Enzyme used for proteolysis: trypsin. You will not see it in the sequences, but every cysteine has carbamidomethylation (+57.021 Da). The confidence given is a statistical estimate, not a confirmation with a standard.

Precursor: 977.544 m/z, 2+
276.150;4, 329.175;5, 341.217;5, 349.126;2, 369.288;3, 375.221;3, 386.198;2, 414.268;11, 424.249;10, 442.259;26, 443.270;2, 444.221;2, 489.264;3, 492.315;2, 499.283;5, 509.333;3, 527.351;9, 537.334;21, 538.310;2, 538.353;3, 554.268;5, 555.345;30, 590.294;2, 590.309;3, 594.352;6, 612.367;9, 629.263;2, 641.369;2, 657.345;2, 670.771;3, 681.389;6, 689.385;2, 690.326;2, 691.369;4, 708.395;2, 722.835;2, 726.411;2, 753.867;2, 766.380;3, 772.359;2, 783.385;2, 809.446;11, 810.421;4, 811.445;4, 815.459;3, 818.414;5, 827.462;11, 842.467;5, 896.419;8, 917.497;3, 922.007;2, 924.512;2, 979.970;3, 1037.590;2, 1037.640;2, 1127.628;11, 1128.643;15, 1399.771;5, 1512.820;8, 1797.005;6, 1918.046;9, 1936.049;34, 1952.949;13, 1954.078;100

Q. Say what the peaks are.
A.
y2: 276.150
b4: 329.175
int. GLIG: 341.217
y3: 375.221
int. IGNT: 386.198
a5: 414.268
b5-H2O: 424.249
b5: 442.259
y4: 489.264
a6: 527.351
b6-H2O: 537.334
b6: 555.345
y5: 590.309
b7-H2O: 594.352
b7: 612.367
y6: 689.385
y13-H2O++: 691.369
b8-H2O: 708.395
b8: 726.411
b9-H2O: 809.446
b9-NH3: 810.421
y7: 818.414
b9: 827.462
y8: 917.497
b10: 924.512
b11: 1037.590
y10: 1127.628
y14: 1512.820
parent: 1954.078

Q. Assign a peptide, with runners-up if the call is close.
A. GTLGLIGNTPLVEVTNVEK, probability 99%